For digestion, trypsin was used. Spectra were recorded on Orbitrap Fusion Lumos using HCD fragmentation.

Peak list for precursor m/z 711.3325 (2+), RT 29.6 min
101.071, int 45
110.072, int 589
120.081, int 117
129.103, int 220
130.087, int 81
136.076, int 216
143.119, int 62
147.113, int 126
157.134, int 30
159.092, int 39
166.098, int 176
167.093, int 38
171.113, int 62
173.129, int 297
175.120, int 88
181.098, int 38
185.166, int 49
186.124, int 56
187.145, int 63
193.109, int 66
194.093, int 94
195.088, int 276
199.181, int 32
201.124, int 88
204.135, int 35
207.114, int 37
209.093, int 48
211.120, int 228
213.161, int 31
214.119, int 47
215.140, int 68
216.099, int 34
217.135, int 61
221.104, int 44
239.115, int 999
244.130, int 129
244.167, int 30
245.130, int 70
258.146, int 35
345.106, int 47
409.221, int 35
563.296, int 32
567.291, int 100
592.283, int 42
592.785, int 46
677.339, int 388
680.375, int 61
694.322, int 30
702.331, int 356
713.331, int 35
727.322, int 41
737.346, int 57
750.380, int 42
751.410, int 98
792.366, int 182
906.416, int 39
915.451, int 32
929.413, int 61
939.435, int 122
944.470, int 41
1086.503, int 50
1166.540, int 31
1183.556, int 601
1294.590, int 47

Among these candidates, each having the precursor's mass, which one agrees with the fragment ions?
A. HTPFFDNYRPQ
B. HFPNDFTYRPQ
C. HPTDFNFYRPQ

It is A, HTPFFDNYRPQ. b and y ions matched to peaks: 9 for A, 2 for B and 3 for C.

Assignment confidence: 0.99
Fragment matches: {"239.115": "b2", "1183.556": "y9", "110.072": "H immonium", "677.339": "y5", "702.331": "precursor-H2O^2+", "211.120": "a2", "136.076": "Y immonium", "792.366": "y6", "244.130": "y2", "939.435": "y7", "120.081": "F immonium", "245.130": "int PF", "217.135": "int PF-CO", "1086.503": "y8", "592.785": "y9^2+ 13C", "101.071": "Q immonium", "221.104": "b2-H2O", "592.283": "y9^2+", "727.322": "b6-H2O", "563.296": "y4", "1166.540": "y9-NH3"}